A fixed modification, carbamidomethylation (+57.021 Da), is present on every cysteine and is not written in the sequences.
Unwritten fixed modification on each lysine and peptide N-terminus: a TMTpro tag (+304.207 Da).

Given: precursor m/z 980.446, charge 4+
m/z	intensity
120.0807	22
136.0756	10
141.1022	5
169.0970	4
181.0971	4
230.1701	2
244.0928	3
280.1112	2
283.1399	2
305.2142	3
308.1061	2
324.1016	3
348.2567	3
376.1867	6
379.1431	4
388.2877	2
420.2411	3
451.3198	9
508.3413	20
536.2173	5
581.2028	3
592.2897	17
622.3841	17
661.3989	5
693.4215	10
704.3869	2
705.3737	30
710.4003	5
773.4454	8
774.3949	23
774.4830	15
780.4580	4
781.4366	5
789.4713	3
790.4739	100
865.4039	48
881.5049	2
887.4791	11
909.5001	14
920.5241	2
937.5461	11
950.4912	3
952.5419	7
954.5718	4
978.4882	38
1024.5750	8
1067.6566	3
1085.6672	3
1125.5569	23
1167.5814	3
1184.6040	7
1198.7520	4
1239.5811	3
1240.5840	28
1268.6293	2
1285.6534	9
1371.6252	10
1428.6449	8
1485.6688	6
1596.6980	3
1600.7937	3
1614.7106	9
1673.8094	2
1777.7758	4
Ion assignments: y1 (451.3198) | y2 (508.3413) | y3 (622.3841) | y4 (693.4215) | y5 (790.4739) | y6 (937.5461) | y7 (1024.5750) | y8 (1184.6040) | y9 (1285.6534) | y12 (1600.7937) | b1 (420.2411) | b3 (592.2897) | b4 (705.3737) | b5 (865.4039) | b6 (978.4882) | b7 (1125.5569) | b8 (1240.5840) | b9 (1371.6252) | b10 (1428.6449) | b11 (1485.6688) | b12 (1614.7106) | b13 (1777.7758) | y5-NH3 (773.4454) | y6-NH3 (920.5241) | y8-NH3 (1167.5814) | y9-NH3 (1268.6293) | b12-H2O (1596.6980) | a6 (950.4912) | internal-PA-CO (141.1022) | internal-PA (169.0970) | internal-GGE (244.0928) | internal-CF-CO (280.1112) | internal-PAN (283.1399) | internal-CF (308.1061) | internal-YC (324.1016) | internal-LFD (376.1867) | internal-CFA (379.1431) | internal-CLFD (536.2173) | imm(F) (120.0807) | imm(Y) (136.0756) | tag ion (305.2142)
Proposed peptide: DGDICLFDMGGEYYCFASDITCSFPANGK
Posterior probability: 99%
Backbone bonds with an ion: 22 of 28
Source protein: Xaa-Pro dipeptidase (Pepd, Q5I0D7)
Location: 269-297
Species: Rattus norvegicus
Neutral mass: 3917.755 Da

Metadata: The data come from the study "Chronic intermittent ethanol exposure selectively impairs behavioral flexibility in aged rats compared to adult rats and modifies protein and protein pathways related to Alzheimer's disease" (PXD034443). The sample analysed here came from Rattus norvegicus. The sample: material: hippocampus; time: aged (70 weeks old at start); tmt mix: ethanol gavage and water gavage rats; fraction: 24. Digestion was done with trypsin. The mass spectrometer used for acquisition was Q Exactive HF.